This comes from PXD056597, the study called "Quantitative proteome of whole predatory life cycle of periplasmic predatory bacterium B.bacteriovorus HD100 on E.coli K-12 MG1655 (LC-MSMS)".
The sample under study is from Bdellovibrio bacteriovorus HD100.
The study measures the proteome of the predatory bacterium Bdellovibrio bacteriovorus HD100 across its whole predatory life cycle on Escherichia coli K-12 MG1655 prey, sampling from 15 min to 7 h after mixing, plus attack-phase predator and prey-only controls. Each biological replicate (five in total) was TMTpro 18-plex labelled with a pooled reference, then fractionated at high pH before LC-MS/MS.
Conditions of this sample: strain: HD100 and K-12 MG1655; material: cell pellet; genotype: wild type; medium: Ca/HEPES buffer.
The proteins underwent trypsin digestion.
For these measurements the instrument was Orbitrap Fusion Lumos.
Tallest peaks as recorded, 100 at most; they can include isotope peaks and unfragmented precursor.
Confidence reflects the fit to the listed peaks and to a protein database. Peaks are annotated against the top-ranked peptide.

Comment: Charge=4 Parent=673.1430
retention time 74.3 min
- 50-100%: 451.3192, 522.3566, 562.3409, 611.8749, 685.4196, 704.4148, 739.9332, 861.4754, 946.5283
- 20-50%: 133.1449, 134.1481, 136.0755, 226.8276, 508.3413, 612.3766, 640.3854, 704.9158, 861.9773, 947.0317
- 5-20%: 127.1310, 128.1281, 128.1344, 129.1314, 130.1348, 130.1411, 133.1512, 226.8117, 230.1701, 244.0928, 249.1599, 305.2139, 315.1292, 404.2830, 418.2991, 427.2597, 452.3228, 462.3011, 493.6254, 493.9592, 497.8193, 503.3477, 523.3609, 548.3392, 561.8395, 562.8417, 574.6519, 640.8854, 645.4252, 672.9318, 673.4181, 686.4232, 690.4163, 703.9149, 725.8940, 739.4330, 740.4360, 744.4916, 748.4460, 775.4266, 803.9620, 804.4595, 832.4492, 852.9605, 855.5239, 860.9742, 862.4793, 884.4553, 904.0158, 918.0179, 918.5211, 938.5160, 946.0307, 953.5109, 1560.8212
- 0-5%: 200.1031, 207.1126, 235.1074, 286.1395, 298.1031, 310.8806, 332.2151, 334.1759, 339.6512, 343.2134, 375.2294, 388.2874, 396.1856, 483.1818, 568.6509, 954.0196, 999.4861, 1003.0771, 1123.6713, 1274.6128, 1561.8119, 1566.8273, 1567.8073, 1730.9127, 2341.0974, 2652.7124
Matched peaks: y1 451.3192, y2 522.3566, y3 685.4196, y3 2+ 343.2134, y5 855.5239, b2 2+ 462.3011, b3 2+ 497.8193, b4 1123.6713, b4 2+ 562.3409, b5 2+ 611.8749, b6 2+ 640.3854, b7 2+ 704.4148, b8 2+ 739.9332, b9 2+ 803.9620, b10 2+ 861.4754, b11 2+ 918.0179, b12 2+ 946.5283, b13 2+ 1003.0771, y11-NH3 2+ 725.8940, y12-NH3 2+ 775.4266, b10-NH3 2+ 852.9605, QA internal 200.1031, YA-CO internal 207.1126, YA internal 235.1074, QD internal 244.0928, EVG internal 286.1395, AQD internal 315.1292, GIY internal 334.1759, immonium Y 136.0755, whole tag 305.2139, tag reporter 127.1310, tag reporter 128.1281, tag reporter 128.1344, tag reporter 129.1314, tag reporter 130.1348, tag reporter 130.1411, tag reporter 133.1449, tag reporter 133.1512, tag reporter 134.1481, y1 M+1 452.3228, y2 M+1 523.3609, b4 2+ M+1 562.8417, b5 2+ M+1 612.3766, b6 2+ M+1 640.8854, y3 M+1 686.4232, b7 2+ M+1 704.9158, b8 2+ M+1 740.4360, b9 2+ M+1 804.4595, b10 2+ M+1 861.9773, b10 2+ M+2 862.4793, b11 2+ M+1 918.5211, b12 2+ M+1 947.0317
Call: [TMTpro]-WK[TMTpro]AEVGQAQDLGIYAK[TMTpro], probability 99%
PTMs: a TMTpro tag on the N-terminus, a TMTpro tag on K2 and a TMTpro tag on K16; Chemical formula: C105[13C]21H200N24[15N]6O33; Calculated monoisotopic mass: 2688.5421 Da; Explained intensity: 78%; Cleavages seen: 14 of 15; Protein: DUF4340 domain-containing protein (Bd1026, Q6MP40); Residues: 259-274